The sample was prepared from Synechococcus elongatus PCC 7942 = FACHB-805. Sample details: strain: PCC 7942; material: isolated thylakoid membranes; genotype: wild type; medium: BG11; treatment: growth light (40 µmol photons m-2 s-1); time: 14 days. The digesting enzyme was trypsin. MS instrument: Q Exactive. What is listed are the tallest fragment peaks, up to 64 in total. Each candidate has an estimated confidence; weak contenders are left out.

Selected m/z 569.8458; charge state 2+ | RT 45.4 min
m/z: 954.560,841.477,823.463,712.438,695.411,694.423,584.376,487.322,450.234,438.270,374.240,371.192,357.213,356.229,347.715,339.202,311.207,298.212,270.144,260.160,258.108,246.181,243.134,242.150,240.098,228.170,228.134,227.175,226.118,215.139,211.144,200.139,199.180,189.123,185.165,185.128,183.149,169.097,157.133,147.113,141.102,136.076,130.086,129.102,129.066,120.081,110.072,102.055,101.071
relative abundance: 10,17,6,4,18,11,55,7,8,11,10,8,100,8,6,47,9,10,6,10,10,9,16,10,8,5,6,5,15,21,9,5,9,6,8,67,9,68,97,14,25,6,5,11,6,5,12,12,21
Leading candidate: ALLEQPLQVK (prob. 99%)
Modifications: none; Calculated monoisotopic mass: 1137.6758 Da; Precursor error: +1.1 ppm; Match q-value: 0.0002; From protein: Carbamoyl phosphate synthase large chain (carB, Q31QC6); Position in protein: 1079-1088; Measured neutral mass: 1137.677 Da
What each peak is:
mz,ion
101.07,imm(Q)
102.06,imm(E)
129.10,y1-H2O
130.09,y1-NH3
147.11,y1
157.13,a2
183.15,internal PL-CO
185.13,b2
199.18,internal LL-CO
200.14,internal QV-CO
211.14,internal PL
215.14,internal LE-CO
226.12,internal QP
227.18,internal LL
228.13,internal QV
228.17,y2-H2O
240.10,internal EQ-H2O
242.15,internal LQ
243.13,internal LE
246.18,y2
258.11,internal EQ
298.21,b3
339.20,internal QPL
356.23,y3-H2O
357.21,y3-NH3
371.19,internal LEQ
374.24,y3
438.27,internal PLQV
487.32,y4
584.38,y5
695.41,y6-NH3
712.44,y6
823.46,y7-H2O
841.48,y7
954.56,y8